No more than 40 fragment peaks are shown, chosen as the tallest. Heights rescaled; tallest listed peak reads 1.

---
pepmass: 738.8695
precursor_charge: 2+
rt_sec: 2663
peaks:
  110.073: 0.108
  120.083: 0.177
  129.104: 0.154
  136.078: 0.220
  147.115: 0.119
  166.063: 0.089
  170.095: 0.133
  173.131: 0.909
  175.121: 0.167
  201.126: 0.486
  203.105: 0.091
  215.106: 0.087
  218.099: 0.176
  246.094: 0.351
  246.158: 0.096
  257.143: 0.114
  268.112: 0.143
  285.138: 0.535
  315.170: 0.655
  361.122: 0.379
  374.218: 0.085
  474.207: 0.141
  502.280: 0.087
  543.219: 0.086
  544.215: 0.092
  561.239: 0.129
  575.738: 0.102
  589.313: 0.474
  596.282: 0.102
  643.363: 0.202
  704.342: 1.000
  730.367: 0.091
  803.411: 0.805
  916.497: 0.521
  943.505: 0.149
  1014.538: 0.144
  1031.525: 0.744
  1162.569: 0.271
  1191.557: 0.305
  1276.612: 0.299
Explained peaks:
  175.121 y1
  246.158 y2
  374.218 y3
  502.280 y4
  589.313 y5
  704.342 y6
  803.411 y7
  916.497 y8
  1031.525 y9
  1162.569 y10
  1276.612 y11
  201.126 b2
  315.170 b3
  561.239 b5
  544.215 b5-NH3
  173.131 a2
  215.106 int VD
  218.099 int NM-CO
  246.094 int NM
  361.122 int NMD
  474.207 int INMD
Match: SINMDLVDSQQAR (confidence 0.99)
Mods: none
Precursor mass error: +13.9 ppm
Intensity explained: 72%
Backbone bonds with an ion: 11 of 12
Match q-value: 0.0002
Residues whose order the peaks leave open: S1-I2

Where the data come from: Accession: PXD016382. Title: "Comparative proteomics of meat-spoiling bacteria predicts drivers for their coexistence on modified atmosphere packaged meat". Experimental condition: material: bacterial cells; medium: meat simulation medium; time: exponential growth phase. Digestion protease: trypsin. Fragmentation by HCD; spectra measured on Q Exactive HF-X.